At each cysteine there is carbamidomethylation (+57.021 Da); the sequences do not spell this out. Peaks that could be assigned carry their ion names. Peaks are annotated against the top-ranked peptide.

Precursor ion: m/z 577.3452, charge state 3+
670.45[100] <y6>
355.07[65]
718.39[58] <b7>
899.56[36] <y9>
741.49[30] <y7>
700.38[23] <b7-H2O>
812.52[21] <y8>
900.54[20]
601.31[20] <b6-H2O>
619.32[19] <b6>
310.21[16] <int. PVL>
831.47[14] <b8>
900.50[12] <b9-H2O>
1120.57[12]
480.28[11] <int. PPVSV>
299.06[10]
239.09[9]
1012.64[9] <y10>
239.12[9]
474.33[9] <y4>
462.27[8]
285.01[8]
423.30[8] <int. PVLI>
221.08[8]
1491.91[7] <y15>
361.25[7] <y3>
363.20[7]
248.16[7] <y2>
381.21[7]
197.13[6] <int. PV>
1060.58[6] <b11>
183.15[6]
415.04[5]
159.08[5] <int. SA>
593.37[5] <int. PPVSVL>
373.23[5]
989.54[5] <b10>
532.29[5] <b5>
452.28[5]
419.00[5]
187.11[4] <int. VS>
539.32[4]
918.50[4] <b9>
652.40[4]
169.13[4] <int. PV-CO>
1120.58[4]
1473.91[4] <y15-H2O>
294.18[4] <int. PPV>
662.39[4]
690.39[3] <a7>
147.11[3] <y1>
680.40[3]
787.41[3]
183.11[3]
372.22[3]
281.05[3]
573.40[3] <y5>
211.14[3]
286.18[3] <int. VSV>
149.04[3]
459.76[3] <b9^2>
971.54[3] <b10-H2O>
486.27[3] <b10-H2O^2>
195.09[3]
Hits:
  THPPVSVLSAAPVLITK	99%
Monoisotopic mass: 1729.0138 Da; Precursor error: -0.0 ppm; Explained intensity: 68%; Backbone bonds with an ion: 13 of 16; Protein: WW domain-binding protein 11 (LOC113499707, A0A7E5W702); Organism: Trichoplusia ni; Neutral mass: 1729.014 Da; Residues whose order the peaks leave open: T1-H2, P3-V5

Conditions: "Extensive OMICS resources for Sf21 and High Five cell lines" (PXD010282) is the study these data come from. The study covers Spodoptera frugiperda and Trichoplusia ni. Experimental condition: strain: High Five; material: cells; extract: tryptic peptides, high pH reversed-phase prefractionated; method: MaxQuant Andromeda peak list, HCD FTMS. Enzyme used for proteolysis: trypsin. The software merged each recognised isotope cluster into one peak at charge 1.